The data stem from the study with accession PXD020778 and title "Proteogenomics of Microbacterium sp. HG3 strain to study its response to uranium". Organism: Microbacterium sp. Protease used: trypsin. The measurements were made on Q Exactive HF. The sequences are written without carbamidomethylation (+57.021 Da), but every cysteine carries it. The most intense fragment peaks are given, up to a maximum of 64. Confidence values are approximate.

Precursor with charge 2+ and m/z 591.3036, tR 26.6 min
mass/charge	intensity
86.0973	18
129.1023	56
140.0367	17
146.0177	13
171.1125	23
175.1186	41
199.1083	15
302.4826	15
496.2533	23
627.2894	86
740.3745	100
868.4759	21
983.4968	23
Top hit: TPDKLMSYAR
Confidence: 0.99
Modified residues: none | Molecular formula: C51H84N14O16S | Theoretical neutral mass: 1180.5910 Da | Intensity explained: 78% | Source protein: N5-carboxyaminoimidazole ribonucleotide mutase (purE, A0A4Y4B8S4) | Position in protein: 50-59
Ions assigned:
- 740.37: y6
- 627.29: y5
- 175.12: y1
- 496.25: y4
- 171.11: a2
- 983.50: y8
- 868.48: y7
- 86.10: immonium L/I
- 199.11: b2